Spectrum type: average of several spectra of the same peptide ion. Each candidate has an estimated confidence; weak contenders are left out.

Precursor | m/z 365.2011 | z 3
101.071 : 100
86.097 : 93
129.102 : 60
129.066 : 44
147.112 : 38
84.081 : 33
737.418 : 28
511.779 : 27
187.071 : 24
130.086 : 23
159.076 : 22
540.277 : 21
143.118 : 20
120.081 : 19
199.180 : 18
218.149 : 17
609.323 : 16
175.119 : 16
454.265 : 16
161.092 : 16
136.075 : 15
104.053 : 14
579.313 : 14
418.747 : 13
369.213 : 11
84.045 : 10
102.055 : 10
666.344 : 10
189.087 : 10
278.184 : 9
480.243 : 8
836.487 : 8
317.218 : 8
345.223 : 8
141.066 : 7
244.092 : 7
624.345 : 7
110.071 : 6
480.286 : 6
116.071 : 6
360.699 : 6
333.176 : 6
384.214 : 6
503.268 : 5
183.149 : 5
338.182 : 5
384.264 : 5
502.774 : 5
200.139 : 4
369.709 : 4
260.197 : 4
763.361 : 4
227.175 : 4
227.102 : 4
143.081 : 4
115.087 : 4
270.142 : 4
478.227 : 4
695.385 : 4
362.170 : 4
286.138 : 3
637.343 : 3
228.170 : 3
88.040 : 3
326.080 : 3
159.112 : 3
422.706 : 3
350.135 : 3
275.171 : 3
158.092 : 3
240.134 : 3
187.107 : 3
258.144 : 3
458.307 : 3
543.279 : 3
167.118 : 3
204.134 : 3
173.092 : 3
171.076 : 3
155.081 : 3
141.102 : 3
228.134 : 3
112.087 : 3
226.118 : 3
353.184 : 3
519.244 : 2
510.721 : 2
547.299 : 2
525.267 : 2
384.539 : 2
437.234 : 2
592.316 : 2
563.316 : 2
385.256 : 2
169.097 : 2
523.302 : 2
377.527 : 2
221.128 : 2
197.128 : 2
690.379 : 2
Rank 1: ADAVKEYGIK (99%)
Modifications: none; Molecular formula: C49H80N12O16; Bond coverage: 9 of 9; Species: Escherichia coli; Order taken from the database: none
Peak assignments:
- immonium L/I, 86.10
- y1-18, 129.10
- y1, 147.11
- immonium K-17, 84.08
- y6, 737.42
- y9(2+), 511.78
- b2, 187.07
- y1-17, 130.09
- a2, 159.08
- y5, 609.32
- y8(2+), 454.27
- immonium Y, 136.08
- y7(2+), 418.75
- y6(2+), 369.21
- immonium E-18, 84.05
- immonium E, 102.06
- y7, 836.49
- y3, 317.22
- y4, 480.29
- y6-17(2+), 360.70
- y9-17(2+), 503.27
- y9-18(2+), 502.77
- y6(2+)+i, 369.71
- y2, 260.20
- internal KEYG, 478.23
- internal DAV, 286.14
- immonium D, 88.04
- y3(2+), 159.11
- internal EYG, 350.14
- precursor(2+), 547.30

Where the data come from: Origin (species): Escherichia coli. Frag. method: HCD.